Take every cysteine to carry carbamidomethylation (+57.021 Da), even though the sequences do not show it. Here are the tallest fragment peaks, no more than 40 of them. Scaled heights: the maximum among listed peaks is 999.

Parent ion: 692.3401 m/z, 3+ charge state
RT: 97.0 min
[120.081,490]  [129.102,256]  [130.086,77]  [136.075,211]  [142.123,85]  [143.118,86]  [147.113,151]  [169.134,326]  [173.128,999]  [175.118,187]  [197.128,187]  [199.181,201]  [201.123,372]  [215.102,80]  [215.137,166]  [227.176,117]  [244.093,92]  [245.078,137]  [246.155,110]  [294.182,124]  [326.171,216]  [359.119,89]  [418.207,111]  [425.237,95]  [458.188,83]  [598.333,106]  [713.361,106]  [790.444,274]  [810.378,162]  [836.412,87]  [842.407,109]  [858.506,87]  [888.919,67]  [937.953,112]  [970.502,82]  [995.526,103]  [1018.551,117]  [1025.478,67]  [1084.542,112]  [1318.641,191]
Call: SLVDENVSFNKEDFYIR
Chance of being right: 99%
Modifications: none
Elemental formula: C93H139N23O31
Theoretical neutral mass: 2074.0007 Da
Bond coverage: 8 of 16
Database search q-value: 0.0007
Marked peaks: 175.118 is y1 | 598.333 is y4 | 713.361 is y5 | 842.407 is y6 | 970.502 is y7 | 1084.542 is y8 | 1318.641 is y10 | 937.953 is y15^2 | 201.123 is b2 | 173.128 is a2 | 215.102 is int VD | 244.093 is int EN | 245.078 is int DE | 359.119 is int DEN | 458.188 is int VDEN | 120.081 is immonium F | 136.075 is immonium Y

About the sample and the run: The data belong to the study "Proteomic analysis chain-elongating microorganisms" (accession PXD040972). A chain-elongating enrichment culture dominated by Clostridium kluyveri was grown in batch bioreactors with ethanol as the only substrate (or with added acetate or butyrate) to test whether the catabolic stoichiometry shifts, for example to direct ethanol-to-hexanoate conversion. Whole-cell shotgun proteomics compared biomass from the inoculum with samples taken at the start of later metabolic phases of the ethanol-only batch, each injected in technical replicate. Recorded for this sample: organism: Clostridium kluyveri-dominated enrichment culture; material: cell pellet; medium: mineral medium. The proteins had been digested by trypsin. Instrument: Q Exactive (fragmentation by HCD).